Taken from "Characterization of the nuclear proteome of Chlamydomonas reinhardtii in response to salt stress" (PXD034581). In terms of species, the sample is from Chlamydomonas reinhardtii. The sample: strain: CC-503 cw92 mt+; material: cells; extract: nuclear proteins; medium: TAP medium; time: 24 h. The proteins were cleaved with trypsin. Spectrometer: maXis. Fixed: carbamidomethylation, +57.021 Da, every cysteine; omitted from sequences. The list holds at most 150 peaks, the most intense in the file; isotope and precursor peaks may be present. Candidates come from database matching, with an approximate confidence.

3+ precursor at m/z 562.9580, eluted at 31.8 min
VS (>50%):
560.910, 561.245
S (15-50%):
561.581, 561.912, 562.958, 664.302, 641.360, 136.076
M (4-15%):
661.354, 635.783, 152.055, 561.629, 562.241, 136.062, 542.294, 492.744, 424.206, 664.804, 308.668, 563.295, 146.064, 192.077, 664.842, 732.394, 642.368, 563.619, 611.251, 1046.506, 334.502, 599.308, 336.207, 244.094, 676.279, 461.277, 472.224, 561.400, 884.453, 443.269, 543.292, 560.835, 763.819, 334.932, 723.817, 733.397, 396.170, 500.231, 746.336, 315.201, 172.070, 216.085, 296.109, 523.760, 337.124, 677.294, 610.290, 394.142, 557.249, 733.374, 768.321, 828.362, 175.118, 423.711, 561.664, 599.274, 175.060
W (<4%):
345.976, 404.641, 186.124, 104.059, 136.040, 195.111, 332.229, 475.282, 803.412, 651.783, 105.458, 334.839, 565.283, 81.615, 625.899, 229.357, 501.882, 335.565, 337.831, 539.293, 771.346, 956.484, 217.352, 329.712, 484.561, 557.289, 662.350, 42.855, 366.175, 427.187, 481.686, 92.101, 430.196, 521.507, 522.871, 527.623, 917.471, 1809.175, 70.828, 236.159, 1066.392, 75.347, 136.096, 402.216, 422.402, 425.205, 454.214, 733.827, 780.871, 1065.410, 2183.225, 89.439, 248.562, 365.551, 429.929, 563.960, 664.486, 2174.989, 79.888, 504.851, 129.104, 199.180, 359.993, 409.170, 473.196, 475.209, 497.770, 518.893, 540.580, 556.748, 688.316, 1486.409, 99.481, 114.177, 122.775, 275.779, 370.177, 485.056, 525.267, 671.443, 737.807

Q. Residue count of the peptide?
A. A total of 16 residues.

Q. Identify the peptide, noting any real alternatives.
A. KNEVAVENAAAEEGKK
How sure: 99%

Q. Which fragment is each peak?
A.
y3-NH3 315.201
y3 332.229
y8^2 402.216
y4-H2O 443.269
y4 461.277
y10^2 523.760
b5-NH3 525.267
b5 542.294
b5 M+1 543.292
parent-NH3^3 557.289
parent^3 562.958
parent^3 M+1 563.295
b6 641.360
b6 M+1 642.368
y6 661.354
y7 732.394
y7 M+1 733.397
y8 803.412
b8 884.453
y9 917.471
y10 1046.506